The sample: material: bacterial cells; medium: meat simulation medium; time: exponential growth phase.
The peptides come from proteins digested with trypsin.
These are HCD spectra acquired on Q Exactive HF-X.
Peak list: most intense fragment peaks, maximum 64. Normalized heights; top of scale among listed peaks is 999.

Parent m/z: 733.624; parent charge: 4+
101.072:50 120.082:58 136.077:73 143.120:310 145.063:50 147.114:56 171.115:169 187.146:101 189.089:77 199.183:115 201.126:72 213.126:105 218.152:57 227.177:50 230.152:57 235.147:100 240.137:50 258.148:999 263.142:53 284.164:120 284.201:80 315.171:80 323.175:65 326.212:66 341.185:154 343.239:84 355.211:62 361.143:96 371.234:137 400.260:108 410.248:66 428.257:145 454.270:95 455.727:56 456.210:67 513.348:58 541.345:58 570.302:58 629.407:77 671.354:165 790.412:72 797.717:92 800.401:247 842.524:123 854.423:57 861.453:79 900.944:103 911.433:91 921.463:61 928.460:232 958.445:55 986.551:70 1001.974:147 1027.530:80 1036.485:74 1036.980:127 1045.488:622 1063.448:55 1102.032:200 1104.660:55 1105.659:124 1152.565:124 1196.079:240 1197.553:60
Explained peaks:
- 147.11: y1
- 218.15: y2
- 355.21: y3
- 570.30: y5
- 671.35: y6
- 800.40: y7
- 928.46: y8
- 1027.53: y9
- 900.94: y15++
- 958.45: y16++
- 1001.97: y17++
- 1045.49: y18++
- 1102.03: y19++
- 1152.57: y20++
- 1196.08: y21++
- 797.72: y21+++
- 854.42: y23+++
- 145.06: b2
- 258.15: b3
- 371.23: b4
- 428.26: b5
- 541.35: b6
- 201.13: y2-NH3
- 911.43: y8-NH3
- 455.73: y8-H2O++
- 1036.49: y18-H2O++
- 1036.98: y18-NH3++
- 240.14: b3-H2O
- 410.25: b5-H2O
- 230.15: a3
- 343.24: a4
- 400.26: a5
- 513.35: a6
- 143.12: int. GL-CO
- 171.12: int. GL
- 189.09: int. ST
- 199.18: int. LL-CO
- 227.18: int. LL
- 284.20: int. GLL
- 101.07: imm Q
Potential peptides:
1. SGLLGISTISSDMRDLEEVQETNTHAK (99%)
Modified residues: none | Chemical formula: C121H203N35O47S | Calculated monoisotopic mass: 2930.4291 Da | Share of listed intensity explained: 74% | Cleavages seen: 19 of 26